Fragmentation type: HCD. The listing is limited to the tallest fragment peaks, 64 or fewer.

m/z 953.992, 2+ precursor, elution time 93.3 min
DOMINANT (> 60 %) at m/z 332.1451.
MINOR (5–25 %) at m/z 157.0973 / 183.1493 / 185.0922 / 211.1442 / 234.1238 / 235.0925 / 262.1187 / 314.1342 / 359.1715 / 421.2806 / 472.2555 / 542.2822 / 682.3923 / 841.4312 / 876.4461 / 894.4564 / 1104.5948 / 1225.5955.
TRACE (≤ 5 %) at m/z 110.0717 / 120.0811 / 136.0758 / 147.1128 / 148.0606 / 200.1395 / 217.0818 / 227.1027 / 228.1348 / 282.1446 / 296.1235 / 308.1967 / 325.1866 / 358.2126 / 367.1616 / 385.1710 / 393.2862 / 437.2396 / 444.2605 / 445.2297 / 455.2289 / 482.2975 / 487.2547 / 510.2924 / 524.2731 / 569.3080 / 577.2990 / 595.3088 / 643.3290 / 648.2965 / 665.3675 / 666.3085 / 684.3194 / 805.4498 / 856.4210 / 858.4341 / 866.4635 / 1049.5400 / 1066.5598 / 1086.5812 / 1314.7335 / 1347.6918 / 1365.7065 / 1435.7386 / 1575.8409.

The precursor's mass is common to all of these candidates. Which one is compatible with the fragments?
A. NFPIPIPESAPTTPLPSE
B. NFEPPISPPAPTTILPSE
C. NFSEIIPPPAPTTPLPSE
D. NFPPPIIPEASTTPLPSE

Option A.

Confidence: secure, 99%
Fragment ions: 120.0811 (immonium F); 148.0606 (y1); 157.0973 (int. PS-CO); 183.1493 (int. PI-CO); 185.0922 (int. PS); 211.1442 (int. PI); 217.0818 (y2-H2O); 227.1027 (int. PE); 234.1238 (a2); 235.0925 (y2); 262.1187 (b2); 308.1967 (int. PIP); 314.1342 (y3-H2O); 332.1451 (y3); 358.2126 (int. FPI); 359.1715 (b3); 385.1710 (int. PESA); 421.2806 (int. PIPI); 437.2396 (int. PIPE); 444.2605 (a4); 445.2297 (y4); 455.2289 (b4-NH3); 472.2555 (b4); 510.2924 (int. PTTPL); 524.2731 (y5-H2O); 542.2822 (y5); 569.3080 (b5); 595.3088 (int. PIPESA); 643.3290 (y6); 665.3675 (b6-NH3); 682.3923 (b6); 841.4312 (y8); 894.4564 (y9-H2O); 1049.5400 (b10-NH3); 1066.5598 (b10); 1225.5955 (y12); 1347.6918 (b13-H2O); 1365.7065 (b13); 1435.7386 (y14); 1575.8409 (b15)